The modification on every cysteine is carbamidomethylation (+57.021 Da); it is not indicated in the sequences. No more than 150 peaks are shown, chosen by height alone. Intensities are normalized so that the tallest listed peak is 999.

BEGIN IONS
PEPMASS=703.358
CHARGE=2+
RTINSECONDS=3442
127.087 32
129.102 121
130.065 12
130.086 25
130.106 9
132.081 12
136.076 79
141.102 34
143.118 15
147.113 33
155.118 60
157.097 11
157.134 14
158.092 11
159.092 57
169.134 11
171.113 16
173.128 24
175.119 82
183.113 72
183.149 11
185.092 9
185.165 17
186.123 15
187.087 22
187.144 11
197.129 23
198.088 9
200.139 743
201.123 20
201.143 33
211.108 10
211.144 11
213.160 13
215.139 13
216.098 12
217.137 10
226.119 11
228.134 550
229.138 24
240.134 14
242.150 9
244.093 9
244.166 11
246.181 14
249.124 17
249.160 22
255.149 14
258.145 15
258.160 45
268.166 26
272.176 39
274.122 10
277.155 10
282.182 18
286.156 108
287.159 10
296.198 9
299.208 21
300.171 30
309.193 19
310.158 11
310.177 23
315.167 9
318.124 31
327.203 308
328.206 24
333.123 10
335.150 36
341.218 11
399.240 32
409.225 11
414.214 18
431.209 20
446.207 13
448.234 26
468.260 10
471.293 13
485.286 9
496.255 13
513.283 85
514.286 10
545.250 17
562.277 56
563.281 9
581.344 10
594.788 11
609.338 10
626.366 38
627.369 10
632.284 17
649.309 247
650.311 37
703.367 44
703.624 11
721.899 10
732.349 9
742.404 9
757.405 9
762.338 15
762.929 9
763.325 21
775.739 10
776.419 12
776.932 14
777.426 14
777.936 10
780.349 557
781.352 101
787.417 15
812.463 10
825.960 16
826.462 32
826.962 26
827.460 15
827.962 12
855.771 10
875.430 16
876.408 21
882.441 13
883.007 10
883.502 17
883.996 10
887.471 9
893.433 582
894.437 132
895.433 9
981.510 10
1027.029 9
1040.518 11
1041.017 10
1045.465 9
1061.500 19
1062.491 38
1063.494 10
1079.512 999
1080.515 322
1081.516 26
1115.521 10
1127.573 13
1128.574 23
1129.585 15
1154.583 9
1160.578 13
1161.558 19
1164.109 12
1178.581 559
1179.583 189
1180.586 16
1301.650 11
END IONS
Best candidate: NIVWLMSNLCR
Est. probability: 99%
Modifications: only the fixed ones
Elemental formula: C61H100N18O16S2
Theoretical neutral mass: 1404.7006 Da
Intensity explained: 81%
Backbone bonds with an ion: 9 of 10
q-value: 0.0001
Protein's organism: Drosophila melanogaster
Neutral mass: 1404.701 Da
Assignments: 175.12 is y1, 335.15 is y2, 448.23 is y3, 562.28 is y4, 649.31 is y5, 780.35 is y6, 893.43 is y7, 1079.51 is y8, 1178.58 is y9, 228.13 is b2, 327.20 is b3, 513.28 is b4, 626.37 is b5, 757.41 is b6, 158.09 is y1-NH3, 318.12 is y2-NH3, 431.21 is y3-NH3, 545.25 is y4-NH3, 632.28 is y5-NH3, 762.34 is y6-H2O, 763.33 is y6-NH3, 875.43 is y7-H2O, 876.41 is y7-NH3, 1061.50 is y8-H2O, 1062.49 is y8-NH3, 1160.58 is y9-H2O, 1161.56 is y9-NH3, 211.11 is b2-NH3, 309.19 is b3-H2O, 310.18 is b3-NH3, 496.26 is b4-NH3, 609.34 is b5-NH3, 200.14 is a2, 299.21 is a3, 485.29 is a4, 185.17 is int(IV-CO), 213.16 is int(IV), 258.16 is int(VW-CO), 272.18 is int(WL-CO), 274.12 is int(LC), 286.16 is int(VW), 300.17 is int(WL), 315.17 is int(SNL), 333.12 is int(MSN), 399.24 is int(IVW), 446.21 is int(LMSN), 159.09 is Imm-W, 201.14 is a2 isotope, 229.14 is b2 isotope, 287.16 is int(VW) isotope, 328.21 is b3 isotope, 514.29 is b4 isotope, 563.28 is y4 isotope, 627.37 is b5 isotope, 650.31 is y5 isotope, 781.35 is y6 isotope, 894.44 is y7 isotope, 895.43 is y7 2nd isotope, 1063.49 is y8-NH3 isotope, 1080.52 is y8 isotope, 1081.52 is y8 2nd isotope, 1179.58 is y9 isotope, 1180.59 is y9 2nd isotope

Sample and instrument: Sample organism: Drosophila melanogaster. The sample: material: ovary; genotype: transgenic Zucchini-TurboID; treatment: bait: Zucchini-TurboID; extract: streptavidin-enriched biotinylated peptides. Proteolysis was carried out with trypsin. Fragmentation by HCD; spectra measured on Orbitrap Eclipse.